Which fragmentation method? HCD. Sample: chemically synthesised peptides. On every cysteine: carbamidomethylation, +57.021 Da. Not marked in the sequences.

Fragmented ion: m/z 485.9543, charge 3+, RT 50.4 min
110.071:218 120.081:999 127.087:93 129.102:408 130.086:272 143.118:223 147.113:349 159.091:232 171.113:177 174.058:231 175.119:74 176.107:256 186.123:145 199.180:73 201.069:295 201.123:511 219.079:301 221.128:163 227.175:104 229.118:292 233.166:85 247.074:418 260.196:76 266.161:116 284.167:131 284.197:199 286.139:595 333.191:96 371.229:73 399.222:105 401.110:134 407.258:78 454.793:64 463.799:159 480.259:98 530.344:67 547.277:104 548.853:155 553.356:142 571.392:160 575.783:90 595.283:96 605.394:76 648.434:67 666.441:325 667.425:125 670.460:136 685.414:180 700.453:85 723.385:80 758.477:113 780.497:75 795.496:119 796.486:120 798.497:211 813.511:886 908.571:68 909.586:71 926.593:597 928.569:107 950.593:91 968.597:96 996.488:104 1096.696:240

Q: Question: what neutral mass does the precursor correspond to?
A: 1454.841 Da = 3 × (m/z − 1.00728).

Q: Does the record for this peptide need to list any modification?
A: No, nothing to report.

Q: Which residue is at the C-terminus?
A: Lysine [K].

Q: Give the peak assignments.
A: [(147.113, "y1"), (553.356, "y4"), (666.441, "y5"), (813.511, "y6"), (407.258, "y6 2+"), (926.593, "y7"), (463.799, "y7 2+"), (1096.696, "y9"), (548.853, "y9 2+"), (605.394, "y10 2+"), (247.074, "b2"), (129.102, "y1-H2O"), (130.086, "y1-NH3"), (266.161, "y2-H2O"), (796.486, "y6-NH3"), (219.079, "a2"), (143.118, "LG-CO internal"), (171.113, "LG internal"), (199.180, "LL-CO internal"), (201.123, "DL-CO internal"), (227.175, "LL internal"), (229.118, "DL internal"), (284.197, "LGL internal"), (286.139, "DLG internal"), (399.222, "DLGL internal"), (530.344, "LFLR internal"), (110.071, "Imm-H"), (120.081, "Imm-F")]

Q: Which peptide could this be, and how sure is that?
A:
1. MDLGLLFLRLHK	99%

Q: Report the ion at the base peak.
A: The ion Imm-F gives the peak at m/z 120.081; it corresponds to the immonium ion of phenylalanine.

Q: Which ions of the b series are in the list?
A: b2.

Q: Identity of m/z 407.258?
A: At m/z 407.258: y6 2+, corresponding to the last 6 residues (FLRLHK), charge 2+.